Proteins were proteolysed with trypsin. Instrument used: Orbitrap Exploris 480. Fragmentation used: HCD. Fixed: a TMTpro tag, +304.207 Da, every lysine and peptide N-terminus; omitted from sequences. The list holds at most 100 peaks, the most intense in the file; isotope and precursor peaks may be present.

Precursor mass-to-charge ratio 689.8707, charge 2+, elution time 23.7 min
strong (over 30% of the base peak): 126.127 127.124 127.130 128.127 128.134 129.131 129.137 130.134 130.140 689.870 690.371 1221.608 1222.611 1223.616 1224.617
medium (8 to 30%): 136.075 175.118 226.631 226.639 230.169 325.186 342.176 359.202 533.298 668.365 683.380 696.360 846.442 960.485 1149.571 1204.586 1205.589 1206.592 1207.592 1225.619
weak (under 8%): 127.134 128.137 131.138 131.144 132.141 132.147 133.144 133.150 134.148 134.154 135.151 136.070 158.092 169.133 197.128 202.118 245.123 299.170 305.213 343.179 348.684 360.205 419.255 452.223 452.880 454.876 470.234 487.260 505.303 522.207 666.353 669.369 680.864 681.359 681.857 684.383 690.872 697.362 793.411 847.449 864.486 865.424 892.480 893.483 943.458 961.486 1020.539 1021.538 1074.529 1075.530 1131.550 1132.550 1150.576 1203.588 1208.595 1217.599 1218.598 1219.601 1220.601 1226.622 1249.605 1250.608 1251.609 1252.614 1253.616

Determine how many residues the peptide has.
9 residues in total.

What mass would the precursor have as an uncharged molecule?
A neutral mass of 1377.727 Da follows from (m/z − 1.00728) × 2.

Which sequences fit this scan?
  NNYPVQPSR (0.99)

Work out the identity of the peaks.
y_1 at 175.118 | y_3 at 359.202 | y_4 at 487.260 | y_6 at 683.380 | y_7 at 846.442 | y_8 at 960.485 | b_1 at 419.255 | b_2 at 533.298 | b_3 at 696.360 | b_4 at 793.411 | b_5 at 892.480 | b_6 at 1020.539 | y_1-NH3 at 158.092 | y_2-NH3 at 245.123 | y_3-NH3 at 342.176 | y_4-NH3 at 470.234 | y_6-NH3 at 666.353 | y_8-NH3 at 943.458 | a_2 at 505.303 | a_3 at 668.365 | a_5 at 864.486 | p-H2O²⁺ at 680.864 | p-NH3²⁺ at 681.359 | p²⁺ at 689.870 | PVQ internal at 325.186 | imm(Y) at 136.075 | whole tag at 305.213 | reporter at 126.127 | reporter at 127.124 | reporter at 127.130 | reporter at 127.134 | reporter at 128.127 | reporter at 128.134 | reporter at 128.137 | reporter at 129.131 | reporter at 129.137 | reporter at 130.134 | reporter at 130.140 | reporter at 131.138 | reporter at 131.144 | reporter at 132.141 | reporter at 132.147 | reporter at 133.144 | reporter at 133.150 | reporter at 134.148 | reporter at 134.154 | reporter at 135.151 | y_3-NH3+i at 343.179 | y_3+i at 360.205 | a_3+i at 669.369 | p-NH3²⁺+i at 681.857 | y_6+i at 684.383 | p²⁺+i at 690.371 | p²⁺+2i at 690.872 | b_3+i at 697.362 | y_7+i at 847.449 | b_5+i at 893.483 | y_8+i at 961.486 | b_6+i at 1021.538

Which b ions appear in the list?
b1, b2, b3, b4, b5 and b6.

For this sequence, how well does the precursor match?
The calculated value is m/z 689.8736, and the resulting error is -4.1 ppm.

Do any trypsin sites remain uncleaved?
Zero missed sites.

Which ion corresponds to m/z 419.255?
Ion: b_1. m/z: 419.255. Corresponds to the first residue (N), charge 1+.